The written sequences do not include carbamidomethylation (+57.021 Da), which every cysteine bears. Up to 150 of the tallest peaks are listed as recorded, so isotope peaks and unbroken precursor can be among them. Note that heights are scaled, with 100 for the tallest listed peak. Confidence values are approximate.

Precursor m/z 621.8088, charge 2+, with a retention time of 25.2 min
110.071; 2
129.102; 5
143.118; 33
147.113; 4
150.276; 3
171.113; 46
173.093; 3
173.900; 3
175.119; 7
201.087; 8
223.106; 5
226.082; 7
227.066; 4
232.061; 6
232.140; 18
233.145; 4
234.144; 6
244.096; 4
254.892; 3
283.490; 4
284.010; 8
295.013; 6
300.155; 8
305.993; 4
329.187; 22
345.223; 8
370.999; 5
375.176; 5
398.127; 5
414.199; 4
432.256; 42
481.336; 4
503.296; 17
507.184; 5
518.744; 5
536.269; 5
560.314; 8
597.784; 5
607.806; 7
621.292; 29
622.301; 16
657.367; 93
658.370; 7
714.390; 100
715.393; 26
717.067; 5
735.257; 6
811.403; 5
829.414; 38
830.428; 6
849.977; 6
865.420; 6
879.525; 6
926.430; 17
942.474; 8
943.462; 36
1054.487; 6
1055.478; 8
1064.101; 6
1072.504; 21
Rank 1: VAENN[Deamidated]GPGASLGR - near certain
Theoretical neutral mass: 1241.6000 Da | Matched intensity: 73% | Cleavages seen: 11 of 12 | Source protein: Protocadherin alpha-C1 (PCDHAC1, Q9H158) | Measured neutral mass: 1241.603 Da
Peaks accounted for:
  143.118 a2
  171.113 b2
  173.093 internal AE-CO
  175.119 y1
  201.087 internal AE
  232.140 y2
  233.145 y2 isotope
  300.155 b3
  329.187 y7 2+
  345.223 y3
  414.199 b4
  432.256 y4
  503.296 y5
  560.314 y6
  657.367 y7
  658.370 y7 isotope
  714.390 y8
  715.393 y8 isotope
  811.403 y9-H2O
  829.414 y9
  926.430 y10-NH3
  943.462 y10
  1054.487 y11-H2O
  1055.478 y11-NH3
  1072.504 y11

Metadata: Organism: Homo sapiens. Spectra were acquired by HCD fragmentation.